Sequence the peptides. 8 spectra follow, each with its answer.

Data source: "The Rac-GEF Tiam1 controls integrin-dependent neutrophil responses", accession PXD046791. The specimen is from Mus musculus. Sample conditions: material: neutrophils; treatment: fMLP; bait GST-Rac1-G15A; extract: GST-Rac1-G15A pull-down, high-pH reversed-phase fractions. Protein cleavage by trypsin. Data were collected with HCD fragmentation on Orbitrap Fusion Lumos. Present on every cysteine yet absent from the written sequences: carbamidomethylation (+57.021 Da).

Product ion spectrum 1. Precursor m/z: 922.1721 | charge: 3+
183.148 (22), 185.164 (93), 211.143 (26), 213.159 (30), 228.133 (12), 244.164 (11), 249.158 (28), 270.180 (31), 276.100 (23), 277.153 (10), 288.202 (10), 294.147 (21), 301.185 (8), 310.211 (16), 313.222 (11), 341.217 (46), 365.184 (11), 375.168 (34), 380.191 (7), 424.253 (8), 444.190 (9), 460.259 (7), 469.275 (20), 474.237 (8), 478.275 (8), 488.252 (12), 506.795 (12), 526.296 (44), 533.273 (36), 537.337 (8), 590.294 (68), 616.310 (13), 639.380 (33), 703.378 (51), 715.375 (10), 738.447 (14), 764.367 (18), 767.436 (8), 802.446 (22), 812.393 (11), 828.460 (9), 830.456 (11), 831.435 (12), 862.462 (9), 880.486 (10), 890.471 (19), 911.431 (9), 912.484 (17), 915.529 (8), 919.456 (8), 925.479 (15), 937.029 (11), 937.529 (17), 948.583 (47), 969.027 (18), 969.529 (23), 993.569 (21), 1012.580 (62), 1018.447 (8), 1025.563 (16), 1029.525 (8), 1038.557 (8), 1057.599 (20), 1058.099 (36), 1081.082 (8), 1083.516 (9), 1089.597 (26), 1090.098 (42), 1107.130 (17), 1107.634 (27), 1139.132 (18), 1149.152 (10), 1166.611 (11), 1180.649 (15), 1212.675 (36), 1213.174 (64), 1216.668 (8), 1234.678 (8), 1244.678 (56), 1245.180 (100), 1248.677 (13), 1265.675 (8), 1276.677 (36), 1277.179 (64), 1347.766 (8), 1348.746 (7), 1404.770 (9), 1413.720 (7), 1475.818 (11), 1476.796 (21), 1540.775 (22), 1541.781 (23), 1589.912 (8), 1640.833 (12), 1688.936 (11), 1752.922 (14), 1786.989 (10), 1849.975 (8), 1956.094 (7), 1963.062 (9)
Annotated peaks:
y(23)-CH4SO 2+ isotope 1245.180
a(2) 185.164
y(6) 590.294
y(23) 2+ isotope 1277.179
y(10) 1012.580
y(23)-CH4SO 2+ 1244.678
y(7) 703.378
y(10)-CH4SO 948.583
b(4) 341.217
y(6)-CH4SO 526.296
y(19) 2+ isotope 1090.098
y(23) 2+ 1276.677
y(5) 533.273
y(19)-CH4SO 2+ isotope 1058.099
M[Oxidation]VQ internal 375.168
y(7)-CH4SO 639.380
b(3) 270.180
b(2) 213.159
y(20)-CH4SO 2+ isotope 1107.634
y(19) 2+ 1089.597
GAM[Oxidation] internal 276.100
y(17) 2+ isotope 969.529
y(8) 802.446
y(18)-CH4SO 2+ 993.569
y(2) 294.147
y(5)-CH4SO 469.275
y(19)-CH4SO 2+ 1057.599
y(20) 2+ 1139.132
y(17) 2+ 969.027
y(20)-CH4SO 2+ 1107.130
y(16) 2+ 912.484
y(17)-CH4SO 2+ isotope 937.529
y(18) 2+ 1025.563
PLV internal 310.211
y(8)-CH4SO 738.447
b(15) 1752.922
y(10) 2+ 506.795
b(5) 488.252
VGA internal 228.133
y(3) 365.184
y(17)-CH4SO 2+ 937.029
a(4) 313.222
b(15)-CH4SO 1688.936
y(16)-CH4SO 2+ 880.486
b(7) 715.375
b(8) 828.460
b(17) 1963.062
b(16) 1849.975
y(9) 915.529
y(19)-NH3 2+ 1081.082
y(3)-CH4SO 301.185
b(5)-CH4SO 424.253
a(5) 460.259
Sequences that fit:
  IVGAM[Oxidation]VQIITYRDYLPLVLGPAAM[Oxidation]K	99%

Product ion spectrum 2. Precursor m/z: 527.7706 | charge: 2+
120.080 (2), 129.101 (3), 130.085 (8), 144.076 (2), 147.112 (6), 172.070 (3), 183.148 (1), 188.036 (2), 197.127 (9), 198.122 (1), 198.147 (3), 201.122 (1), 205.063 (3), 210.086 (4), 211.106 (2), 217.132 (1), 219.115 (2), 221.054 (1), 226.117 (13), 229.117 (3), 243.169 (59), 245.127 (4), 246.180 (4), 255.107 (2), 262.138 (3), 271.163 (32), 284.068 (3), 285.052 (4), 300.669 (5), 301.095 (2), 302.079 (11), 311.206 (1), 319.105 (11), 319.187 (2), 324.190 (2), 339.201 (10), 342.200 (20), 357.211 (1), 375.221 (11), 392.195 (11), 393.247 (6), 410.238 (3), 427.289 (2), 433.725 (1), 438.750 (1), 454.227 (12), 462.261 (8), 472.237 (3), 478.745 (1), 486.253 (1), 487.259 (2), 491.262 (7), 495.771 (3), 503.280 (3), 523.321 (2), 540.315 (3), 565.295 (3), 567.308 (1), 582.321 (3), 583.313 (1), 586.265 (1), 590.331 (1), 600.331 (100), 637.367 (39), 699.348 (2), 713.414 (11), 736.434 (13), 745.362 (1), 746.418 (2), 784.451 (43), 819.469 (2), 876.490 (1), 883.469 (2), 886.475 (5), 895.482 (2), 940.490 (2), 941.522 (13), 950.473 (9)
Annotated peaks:
y(5) 637.367
y(6) 736.434
b(3) 319.105
b(3)-NH3 302.079
y(1)-NH3 130.085
y(1) 147.112
y(3) 393.247
y(2) 246.180
parent-CH4SO 2+ 495.771
y(1)-H2O 129.101
y(4) 540.315
b(2) 172.070
y(5) 2+ 319.187
y(8) 940.490
b(3)-CH4SO 255.107
b(3)-H2O 301.095
y(7) 883.469
a(2) 144.076
immonium F 120.080
y(7)-CH4SO 819.469
b(7)-CH4SO 745.362
y(8)-CH4SO 876.490
y(7)-NH3 2+ 433.725
Sequences that fit:
  NGM[Oxidation]VPFFVK	99%

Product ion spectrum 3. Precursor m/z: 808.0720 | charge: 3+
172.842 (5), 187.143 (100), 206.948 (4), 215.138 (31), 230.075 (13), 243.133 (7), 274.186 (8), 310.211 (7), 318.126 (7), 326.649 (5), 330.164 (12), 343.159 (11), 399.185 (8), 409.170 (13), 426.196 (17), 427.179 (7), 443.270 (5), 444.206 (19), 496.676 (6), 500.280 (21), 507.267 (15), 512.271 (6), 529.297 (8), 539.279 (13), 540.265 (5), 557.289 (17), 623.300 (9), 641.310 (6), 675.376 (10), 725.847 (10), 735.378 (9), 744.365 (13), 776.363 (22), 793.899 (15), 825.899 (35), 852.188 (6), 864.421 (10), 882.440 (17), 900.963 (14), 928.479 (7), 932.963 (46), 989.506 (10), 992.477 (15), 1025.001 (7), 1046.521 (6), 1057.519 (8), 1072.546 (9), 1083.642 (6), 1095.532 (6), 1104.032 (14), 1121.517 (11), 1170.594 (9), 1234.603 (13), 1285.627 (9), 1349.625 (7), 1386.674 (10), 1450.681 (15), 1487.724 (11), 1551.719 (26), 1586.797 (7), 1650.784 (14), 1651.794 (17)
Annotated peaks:
a(2) 187.143
y(16) 2+ 932.963
y(14) 2+ 825.899
b(2) 215.138
y(13) 1551.719
y(13) 2+ 776.363
b(4) 444.206
b(4)-H2O 426.196
y(15) 2+ 882.440
y(14) isotope 1651.794
b(5) 557.289
y(12) 1450.681
y(14)-CH4SO 2+ 793.899
y(8) 992.477
y(4) 507.267
y(16)-CH4SO 2+ 900.963
y(19) 2+ 1104.032
y(14) 1650.784
y(13)-CH4SO 2+ 744.365
DN internal 230.075
b(5)-H2O 539.279
y(10) 1234.603
b(3) 330.164
LDN internal 343.159
y(9) 1121.517
y(13)-CH4SO 1487.724
y(17) 2+ 989.506
y(7) 864.421
y(12)-CH4SO 1386.674
y(12) 2+ 725.847
y(11)-CH4SO 1285.627
y(6) 735.378
b(11)-NH3 1170.594
a(5) 529.297
y(9)-CH4SO 1057.519
y(11) 1349.625
y(14)-CH4SO 1586.797
y(8)-CH4SO 928.479
LE internal 243.133
b(4)-NH3 427.179
TTD internal 318.126
b(6)-NH3 641.310
y(18) 2+ 1046.521
y(19)-NH3 2+ 1095.532
b(5)-NH3 540.265
y(4)-CH4SO 443.270
Sequences that fit:
  TLDNLTIVTTDLEQEVEGM[Oxidation]RK picked at isotope +1	90%

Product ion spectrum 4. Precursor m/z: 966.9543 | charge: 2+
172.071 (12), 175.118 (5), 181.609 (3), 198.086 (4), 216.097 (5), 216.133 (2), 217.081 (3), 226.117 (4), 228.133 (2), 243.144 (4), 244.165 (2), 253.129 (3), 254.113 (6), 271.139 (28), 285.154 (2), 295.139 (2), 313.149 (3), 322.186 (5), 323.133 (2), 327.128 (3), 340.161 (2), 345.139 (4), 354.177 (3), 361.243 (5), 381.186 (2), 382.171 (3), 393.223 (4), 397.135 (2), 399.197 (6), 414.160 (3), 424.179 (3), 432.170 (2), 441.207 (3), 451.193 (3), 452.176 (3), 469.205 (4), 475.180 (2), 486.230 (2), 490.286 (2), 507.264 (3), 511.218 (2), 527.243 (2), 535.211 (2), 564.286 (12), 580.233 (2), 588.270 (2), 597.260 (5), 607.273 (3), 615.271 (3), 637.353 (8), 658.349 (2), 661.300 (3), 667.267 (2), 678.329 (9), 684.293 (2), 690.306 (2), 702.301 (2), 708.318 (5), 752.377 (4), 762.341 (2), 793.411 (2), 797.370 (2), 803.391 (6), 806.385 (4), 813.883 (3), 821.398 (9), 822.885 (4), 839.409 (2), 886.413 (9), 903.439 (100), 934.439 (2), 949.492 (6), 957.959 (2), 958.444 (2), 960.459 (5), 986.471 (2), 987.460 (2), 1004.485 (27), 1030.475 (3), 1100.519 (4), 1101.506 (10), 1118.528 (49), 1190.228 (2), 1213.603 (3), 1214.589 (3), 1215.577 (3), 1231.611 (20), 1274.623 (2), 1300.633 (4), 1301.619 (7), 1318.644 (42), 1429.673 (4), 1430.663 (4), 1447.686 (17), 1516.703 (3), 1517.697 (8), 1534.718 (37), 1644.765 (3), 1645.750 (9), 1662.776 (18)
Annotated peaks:
y(8) 903.439
y(10) 1118.528
y(12) 1318.644
y(14) 1534.718
b(3) 271.139
y(9) 1004.485
y(11) 1231.611
y(15) 1662.776
y(13) 1447.686
b(2) 172.071
y(5) 564.286
y(10)-NH3 1101.506
y(6) 678.329
y(15)-NH3 1645.750
y(8)-NH3 886.413
y(14)-NH3 1517.697
y(12)-NH3 1301.619
b(4) 399.197
b(3)-NH3 254.113
b(6)-H2O 597.260
y(1) 175.118
y(2) 322.186
QS internal 216.097
y(3) 393.223
y(12)-H2O 1300.633
PQ internal 226.117
y(15)-H2O 2+ 822.885
y(13)-NH3 1430.663
QSE internal 345.139
y(7) 806.385
b(5)-NH3 469.205
QS-H2O internal 198.086
y(10)-H2O 1100.519
y(13)-H2O 1429.673
a(3) 243.144
y(14)-H2O 1516.703
b(6) 615.271
b(3)-H2O 253.129
b(4)-NH3 382.171
y(4) 507.264
QSE-H2O internal 327.128
y(15)-H2O 1644.765
NTPQ internal 441.207
NTP internal 313.149
b(10) 1030.475
SE internal 217.081
y(11)-H2O 1213.603
y(6)-NH3 661.300
y(11)-NH3 1214.589
NTP-H2O internal 295.139
b(5) 486.230
QSES internal 432.170
b(7) 702.301
b(8)-H2O 797.370
y(9)-NH3 987.460
b(4)-H2O 381.186
parent-H2O 2+ 957.959
PQN internal 340.161
parent-NH3 2+ 958.444
GVQ internal 285.154
VQ internal 228.133
y(9)-H2O 986.471
b(7)-H2O 684.293
Sequences that fit:
  NGVQSESLNTPQNGNAFR	99%

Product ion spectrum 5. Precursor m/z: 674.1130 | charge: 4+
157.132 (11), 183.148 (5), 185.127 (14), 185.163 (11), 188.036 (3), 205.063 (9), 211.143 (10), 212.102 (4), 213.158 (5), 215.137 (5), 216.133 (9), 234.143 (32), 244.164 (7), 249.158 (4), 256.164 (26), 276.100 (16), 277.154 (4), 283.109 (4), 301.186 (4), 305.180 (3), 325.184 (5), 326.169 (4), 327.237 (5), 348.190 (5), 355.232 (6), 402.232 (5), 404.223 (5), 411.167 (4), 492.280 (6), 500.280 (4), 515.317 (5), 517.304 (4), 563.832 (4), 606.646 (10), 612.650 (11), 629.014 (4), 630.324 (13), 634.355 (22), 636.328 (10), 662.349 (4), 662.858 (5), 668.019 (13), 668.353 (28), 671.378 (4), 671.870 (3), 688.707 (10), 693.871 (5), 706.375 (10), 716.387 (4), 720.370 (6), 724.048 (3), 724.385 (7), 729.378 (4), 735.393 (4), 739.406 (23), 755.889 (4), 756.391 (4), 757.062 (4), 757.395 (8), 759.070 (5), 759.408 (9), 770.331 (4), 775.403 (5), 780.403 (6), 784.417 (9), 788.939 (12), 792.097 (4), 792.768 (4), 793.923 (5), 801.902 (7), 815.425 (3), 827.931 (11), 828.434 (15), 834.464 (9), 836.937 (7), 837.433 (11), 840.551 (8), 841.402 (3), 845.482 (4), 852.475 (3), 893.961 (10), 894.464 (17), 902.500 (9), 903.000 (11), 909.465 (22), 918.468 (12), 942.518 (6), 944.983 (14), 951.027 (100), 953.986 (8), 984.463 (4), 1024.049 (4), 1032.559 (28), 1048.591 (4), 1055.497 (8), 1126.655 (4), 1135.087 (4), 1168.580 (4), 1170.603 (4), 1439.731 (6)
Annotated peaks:
y(17) 2+ 951.027
y(18) 2+ 1032.559
b(3) 256.164
y(13) 2+ 739.406
y(17) 3+ 634.355
AGM[Oxidation] internal 276.100
b(7) 630.324
y(14) 2+ 788.939
y(16) 2+ isotope 903.000
y(18) 3+ 688.707
y(16) 2+ 902.500
y(2) 244.164
b(4) 355.232
y(17)-NH3 2+ 942.518
y(21) 3+ 780.403
PNL internal 325.184
y(5) 515.317
a(4) 327.237
y(4) 402.232
y(10) 2+ 563.832
y(15) 2+ 845.482
y(10) 1126.655
y(18)-NH3 2+ 1024.049
y(3) 301.186
y(5)-H2O 2+ 249.158
Sequences that fit:
  AALVAGM[Oxidation]YPNLVHVDRENVILTGPK	98%

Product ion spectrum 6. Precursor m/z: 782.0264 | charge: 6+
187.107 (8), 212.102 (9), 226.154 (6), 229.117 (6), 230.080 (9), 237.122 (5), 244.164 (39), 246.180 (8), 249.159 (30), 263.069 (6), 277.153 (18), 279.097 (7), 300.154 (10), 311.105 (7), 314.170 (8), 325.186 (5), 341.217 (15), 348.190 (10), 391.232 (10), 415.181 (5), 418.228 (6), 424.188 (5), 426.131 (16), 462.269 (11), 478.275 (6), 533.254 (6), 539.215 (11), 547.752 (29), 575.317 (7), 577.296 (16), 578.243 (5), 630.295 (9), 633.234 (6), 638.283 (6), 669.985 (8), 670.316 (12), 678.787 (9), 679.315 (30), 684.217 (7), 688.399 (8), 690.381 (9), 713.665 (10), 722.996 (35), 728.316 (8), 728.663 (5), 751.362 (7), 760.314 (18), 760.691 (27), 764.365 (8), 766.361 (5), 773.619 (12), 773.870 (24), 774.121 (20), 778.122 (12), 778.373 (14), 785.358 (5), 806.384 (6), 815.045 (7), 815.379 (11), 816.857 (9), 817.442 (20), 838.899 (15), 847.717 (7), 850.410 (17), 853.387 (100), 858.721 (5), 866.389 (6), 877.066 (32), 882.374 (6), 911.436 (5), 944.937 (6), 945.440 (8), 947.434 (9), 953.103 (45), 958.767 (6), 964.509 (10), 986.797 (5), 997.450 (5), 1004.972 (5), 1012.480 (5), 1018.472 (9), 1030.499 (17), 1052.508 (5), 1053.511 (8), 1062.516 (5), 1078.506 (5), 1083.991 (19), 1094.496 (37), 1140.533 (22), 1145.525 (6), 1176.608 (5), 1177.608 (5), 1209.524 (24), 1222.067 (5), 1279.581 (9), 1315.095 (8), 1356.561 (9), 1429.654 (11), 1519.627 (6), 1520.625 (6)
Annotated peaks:
b(21) 3+ 853.387
b(24) 3+ 953.103
y(2) 244.164
y(9) 1094.496
b(18) 3+ 722.996
b(22) 3+ 877.066
b(17) 3+ 679.315
YL-CO internal 249.159
y(9) 2+ 547.752
b(19) 3+ 760.691
y(10) 1209.524
b(19) 2+ 1140.533
b(18) 2+ 1083.991
YL internal 277.153
y(12) 2+ 760.314
y(7) 850.410
y(9)-CH4SO 1030.499
YM[Oxidation]D internal 426.131
y(5) 577.296
b(14) 2+ 838.899
b(11) 2+ 670.316
y(4) 462.269
b(20) 3+ isotope 815.379
LYM[Oxidation]D internal 539.215
y(36) 6+ 713.665
y(3) 391.232
DAL internal 300.154
y(6) 690.381
b(21) 2+ 1279.581
b(16) 3+ 630.295
y(11) 2+ 678.787
y(11) 1356.561
b(17) 2+ 1018.472
y(13) 2+ 816.857
DVV internal 314.170
b(16) 2+ isotope 945.440
y(12)-CH4SO 2+ 728.316
b(22) 2+ 1315.095
YD internal 279.097
YM[Oxidation] internal 311.105
b(20) 3+ 815.045
y(10)-CH4SO 1145.525
y(12) isotope 1520.625
y(12) 1519.627
y(2)-H2O 226.154
LD internal 229.117
M[Oxidation]D internal 263.069
PM[Oxidation]CLD internal 633.234
b(16) 2+ 944.937
y(14) 2+ 866.389
b(20) 2+ 1222.067
y(8) 997.450
LYM[Oxidation] internal 424.188
DALD internal 415.181
Sequences that fit:
  LCHKTYLNGDHVTHPDFMLYDALDVVLYM[Oxidation]DPM[Oxidation]CLDAFPK	99%

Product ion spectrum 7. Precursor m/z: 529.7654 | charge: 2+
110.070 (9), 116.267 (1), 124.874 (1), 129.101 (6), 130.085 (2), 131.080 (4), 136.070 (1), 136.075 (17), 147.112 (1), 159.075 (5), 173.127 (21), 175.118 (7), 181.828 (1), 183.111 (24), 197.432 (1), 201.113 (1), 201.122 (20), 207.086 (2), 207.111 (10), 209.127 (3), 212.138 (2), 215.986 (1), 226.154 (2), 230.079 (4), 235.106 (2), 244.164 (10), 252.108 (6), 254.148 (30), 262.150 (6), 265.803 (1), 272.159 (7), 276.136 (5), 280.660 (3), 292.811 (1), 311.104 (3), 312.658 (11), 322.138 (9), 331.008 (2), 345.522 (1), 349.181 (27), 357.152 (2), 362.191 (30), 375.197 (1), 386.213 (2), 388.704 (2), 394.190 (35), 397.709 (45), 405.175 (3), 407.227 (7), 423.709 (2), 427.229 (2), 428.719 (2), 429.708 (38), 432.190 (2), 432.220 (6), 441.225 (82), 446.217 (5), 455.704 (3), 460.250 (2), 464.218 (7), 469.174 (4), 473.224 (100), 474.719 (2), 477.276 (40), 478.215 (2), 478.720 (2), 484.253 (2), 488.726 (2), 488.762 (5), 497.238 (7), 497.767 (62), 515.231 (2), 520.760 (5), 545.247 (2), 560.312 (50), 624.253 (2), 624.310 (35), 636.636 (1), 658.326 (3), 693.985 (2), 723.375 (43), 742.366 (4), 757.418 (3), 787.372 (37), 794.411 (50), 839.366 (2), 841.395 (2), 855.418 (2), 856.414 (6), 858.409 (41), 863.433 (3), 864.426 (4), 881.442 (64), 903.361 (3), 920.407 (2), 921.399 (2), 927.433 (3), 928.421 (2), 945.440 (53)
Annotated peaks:
y(8) 2+ 473.224
y(8)-CH4SO 2+ 441.225
y(8)-CH4SO 881.442
parent-CH4SO 2+ 497.767
y(8) 945.440
y(5)-CH4SO 560.312
y(7)-CH4SO 794.411
y(7)-CH4SO 2+ 397.709
y(6)-CH4SO 723.375
y(7) 858.409
y(4) 477.276
y(7) 2+ 429.708
y(6) 787.372
y(6) 2+ 394.190
y(5) 624.310
y(6)-CH4SO 2+ 362.191
b(3)-H2O 254.148
y(3) 349.181
b(2)-H2O 183.111
a(2) 173.127
b(2) 201.122
immonium Y 136.075
y(5) 2+ 312.658
a(3) 244.164
AY-CO internal 207.111
SAY internal 322.138
y(1) 175.118
b(3) 272.159
y(8)-H2O 2+ 464.218
y(2) 262.150
M[Oxidation]K internal 276.136
parent-H2O 2+ 520.760
SA internal 159.075
SAYM[Oxidation] internal 469.174
SA-CO internal 131.080
y(5)-CH4SO 2+ 280.660
YM[Oxidation] internal 311.104
y(8)-H2O 927.433
AY internal 235.106
y(8)-NH3 928.421
y(4)-NH3 460.250
Sequences that fit:
  ISAYM[Oxidation]KSSR	99%

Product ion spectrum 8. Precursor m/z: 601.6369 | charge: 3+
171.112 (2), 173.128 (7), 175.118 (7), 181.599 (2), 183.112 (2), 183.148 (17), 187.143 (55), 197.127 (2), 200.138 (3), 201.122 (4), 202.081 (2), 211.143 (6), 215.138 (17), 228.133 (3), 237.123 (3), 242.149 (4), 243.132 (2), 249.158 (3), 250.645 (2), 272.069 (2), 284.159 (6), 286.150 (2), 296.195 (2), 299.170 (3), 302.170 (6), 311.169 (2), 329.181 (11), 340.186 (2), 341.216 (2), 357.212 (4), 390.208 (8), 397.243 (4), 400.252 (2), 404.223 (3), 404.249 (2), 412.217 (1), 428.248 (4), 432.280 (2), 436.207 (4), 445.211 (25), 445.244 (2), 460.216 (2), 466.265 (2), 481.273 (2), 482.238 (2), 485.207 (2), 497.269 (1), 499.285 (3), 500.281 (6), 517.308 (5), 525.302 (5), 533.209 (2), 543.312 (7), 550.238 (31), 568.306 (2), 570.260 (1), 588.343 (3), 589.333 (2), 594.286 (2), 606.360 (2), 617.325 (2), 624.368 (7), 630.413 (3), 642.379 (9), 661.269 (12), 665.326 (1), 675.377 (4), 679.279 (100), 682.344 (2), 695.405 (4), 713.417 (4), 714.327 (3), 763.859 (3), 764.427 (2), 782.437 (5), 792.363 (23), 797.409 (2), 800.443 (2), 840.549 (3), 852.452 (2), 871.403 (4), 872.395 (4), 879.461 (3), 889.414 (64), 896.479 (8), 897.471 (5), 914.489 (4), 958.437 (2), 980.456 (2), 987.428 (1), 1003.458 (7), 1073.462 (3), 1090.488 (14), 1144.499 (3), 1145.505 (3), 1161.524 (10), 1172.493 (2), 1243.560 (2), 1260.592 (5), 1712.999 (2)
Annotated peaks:
y(5) 679.279
y(7) 889.414
a(2) 187.143
y(4) 550.238
y(7) 2+ 445.211
y(6) 792.363
b(2) 215.138
PI-CO internal 183.148
y(9) 1090.488
y(5)-H2O 661.269
SLQ internal 329.181
y(10) 1161.524
b(6) 642.379
b(9)-H2O 896.479
y(3) 390.208
y(1) 175.118
b(5) 543.312
LS-CO internal 173.128
y(8) 1003.458
b(6)-H2O 624.368
b(3)-H2O 284.159
b(3) 302.170
PI internal 211.143
b(8)-H2O 782.437
y(11) 1260.592
b(5)-H2O 525.302
b(9)-NH3 897.471
SLQV internal 428.248
b(4)-H2O 397.243
b(7)-H2O 695.405
b(7) 713.417
LS internal 201.122
b(9) 914.489
y(7)-H2O 2+ 436.207
y(7)-H2O 871.403
LQ internal 242.149
y(7)-NH3 872.395
y(9)-NH3 1073.462
y(10)-NH3 isotope 1145.505
y(10)-NH3 1144.499
QV internal 228.133
QVA internal 299.170
QV-CO internal 200.138
SLQ-H2O internal 311.169
y(11)-NH3 1243.560
LQV internal 341.216
y(2)-NH3 286.150
SN internal 202.081
VA internal 171.112
y(4)-NH3 533.209
LS-H2O internal 183.112
PIE internal 340.186
b(8) 800.443
b(2)-H2O 197.127
IE internal 243.132
SNPI internal 412.217
Sequences that fit:
  TLSLQVASNPIECSQR	99%